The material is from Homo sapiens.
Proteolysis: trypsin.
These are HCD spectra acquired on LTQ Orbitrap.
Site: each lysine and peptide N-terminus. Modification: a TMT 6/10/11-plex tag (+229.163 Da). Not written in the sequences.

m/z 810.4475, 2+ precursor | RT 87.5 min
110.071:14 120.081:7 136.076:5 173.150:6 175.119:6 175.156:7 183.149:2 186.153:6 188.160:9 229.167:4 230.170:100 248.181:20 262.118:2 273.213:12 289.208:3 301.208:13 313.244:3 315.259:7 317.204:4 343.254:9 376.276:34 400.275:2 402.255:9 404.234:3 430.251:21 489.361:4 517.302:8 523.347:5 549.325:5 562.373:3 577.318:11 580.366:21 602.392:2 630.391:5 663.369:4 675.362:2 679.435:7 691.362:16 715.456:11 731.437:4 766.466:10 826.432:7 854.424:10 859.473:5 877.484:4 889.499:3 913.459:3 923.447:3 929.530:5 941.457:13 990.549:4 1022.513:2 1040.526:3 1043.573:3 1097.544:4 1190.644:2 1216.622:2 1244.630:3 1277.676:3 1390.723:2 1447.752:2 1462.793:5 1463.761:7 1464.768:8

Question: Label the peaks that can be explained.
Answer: 376.28: y1 +K, 523.35: y2 +F, 580.37: y3 +G, 679.44: y4 +V, 766.47: y5 +S, 929.53: y6 +Y, 1043.57: y7 +N, 1190.64: y8 +F, 301.21: b1 +A, 430.25: b2 +E, 577.32: b3 +F, 691.36: b4 +N, 854.42: b5 +Y, 941.46: b6 +S, 1040.53: b7 +V, 1097.54: b8 +G, 923.45: b6-H2O, 1022.51: b7-H2O, 273.21: a1, 402.26: a2, 549.33: a3, 663.37: a4, 826.43: a5, 913.46: a6, 262.12: int FN, 120.08: imm. F, 136.08: imm. Y, 230.17: whole tag

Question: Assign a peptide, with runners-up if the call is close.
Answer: AEFNYSVGFK [secure]